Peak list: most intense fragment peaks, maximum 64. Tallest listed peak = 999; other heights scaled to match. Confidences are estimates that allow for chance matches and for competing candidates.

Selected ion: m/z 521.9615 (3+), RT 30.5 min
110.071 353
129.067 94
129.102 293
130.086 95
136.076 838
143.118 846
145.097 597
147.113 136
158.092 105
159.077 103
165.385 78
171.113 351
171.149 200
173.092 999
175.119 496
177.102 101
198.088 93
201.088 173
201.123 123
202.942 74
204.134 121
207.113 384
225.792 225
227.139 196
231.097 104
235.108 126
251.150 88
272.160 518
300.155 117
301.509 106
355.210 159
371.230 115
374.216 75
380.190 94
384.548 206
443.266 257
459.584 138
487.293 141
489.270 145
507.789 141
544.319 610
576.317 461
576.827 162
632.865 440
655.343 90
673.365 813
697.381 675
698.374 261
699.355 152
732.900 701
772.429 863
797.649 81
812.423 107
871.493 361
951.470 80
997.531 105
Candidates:
1. VAELHEIREQALR 0.99
Formula: C67H114N22O21
Calculated monoisotopic mass: 1562.8529 Da
Intensity explained: 45%
Bond coverage: 8 of 12
Stretches of unproven order: I7-E9, Q10-L12
Peak identities: 110.071: immonium H, 143.118: a2, 158.092: y1-NH3, 171.113: b2, 173.092: internal AE-CO, 175.119: y1, 201.088: internal AE, 251.150: internal LH, 272.160: a3, 300.155: b3, 380.190: internal ELH, 443.266: y7 2+, 487.293: y4, 507.789: y8 2+, 576.317: y9 2+, 632.865: y10 2+, 697.381: y11 2+, 732.900: y12 2+, 997.531: y8-NH3

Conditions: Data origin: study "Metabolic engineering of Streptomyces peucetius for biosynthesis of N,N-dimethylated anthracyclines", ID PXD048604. Sample species: Streptomyces peucetius subsp. caesius. Enzyme used for proteolysis: trypsin. MS instrument: Q Exactive HF | fragmentation: HCD.